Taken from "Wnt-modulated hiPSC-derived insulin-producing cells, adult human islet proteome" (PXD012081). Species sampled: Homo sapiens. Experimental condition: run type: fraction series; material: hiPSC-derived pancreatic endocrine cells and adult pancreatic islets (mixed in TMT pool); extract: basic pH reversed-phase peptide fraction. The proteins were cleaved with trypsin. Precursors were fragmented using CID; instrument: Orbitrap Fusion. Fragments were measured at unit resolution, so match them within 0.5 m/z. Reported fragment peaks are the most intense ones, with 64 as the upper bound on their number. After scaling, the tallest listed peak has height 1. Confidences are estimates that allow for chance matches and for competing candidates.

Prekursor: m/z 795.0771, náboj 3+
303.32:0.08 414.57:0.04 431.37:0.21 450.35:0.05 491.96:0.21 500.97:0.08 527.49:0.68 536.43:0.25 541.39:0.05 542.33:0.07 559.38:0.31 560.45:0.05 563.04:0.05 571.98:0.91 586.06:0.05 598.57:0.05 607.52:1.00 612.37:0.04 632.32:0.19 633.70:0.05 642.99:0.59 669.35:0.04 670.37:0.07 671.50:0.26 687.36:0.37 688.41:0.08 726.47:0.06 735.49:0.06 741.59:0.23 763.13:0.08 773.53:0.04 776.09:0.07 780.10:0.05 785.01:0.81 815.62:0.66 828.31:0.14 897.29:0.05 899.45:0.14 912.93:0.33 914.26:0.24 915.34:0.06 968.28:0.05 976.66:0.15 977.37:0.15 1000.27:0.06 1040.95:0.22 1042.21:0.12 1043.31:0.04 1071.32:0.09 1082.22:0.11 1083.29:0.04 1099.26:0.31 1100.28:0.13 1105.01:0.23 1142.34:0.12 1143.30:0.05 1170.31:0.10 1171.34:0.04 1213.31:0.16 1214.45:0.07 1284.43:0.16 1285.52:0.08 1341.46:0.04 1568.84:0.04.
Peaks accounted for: y2 (303.32) | y3 (431.37) | y4 (559.38) | y5 (687.36) | y6 (815.62) | y7 (914.26) | y9 (1099.26) | y10++ (586.06) | b4 (632.32) | b7 (899.45) | b8++ (500.97) | b9 (1071.32) | b9++ (536.43) | b10 (1142.34) | b10++ (571.98) | b11++ (607.52) | b12 (1284.43) | b12++ (642.99) | b13++ (671.50) | b14++ (735.49) | b15 (1568.84) | b15++ (785.01) | b17++ (912.93) | b18++ (977.37) | b19++ (1040.95) | b20++ (1105.01) | y4-NH3 (542.33) | y5-H2O (669.35) | y5-NH3 (670.37) | b14-H2O++ (726.47) | b15-H2O++ (776.09) | b6 or y16++ (828.31) | y4 iso1 (560.45) | y5 iso1 (688.41) | y7 iso1 (915.34) | y9 iso1 (1100.28) | b10 iso1 (1143.30) | b12 iso1 (1285.52)
Candidate sequences:
- (tmt)-EDSAPVATAAAAGQVQQQQQR	0.99
Modified residues: a TMT 6/10/11-plex tag on the N-terminus
Molecular formula: C95[13C]4H164N31[15N]O36
Calculated mass: 2382.2091 Da
Bonds covered: 15 of 20
Protein: Protein phosphatase 1 regulatory subunit 14C (PPP1R14C, Q8TAE6)
Position in protein: 45-65
Order not shown by the fragments: E1-A4, P5-A7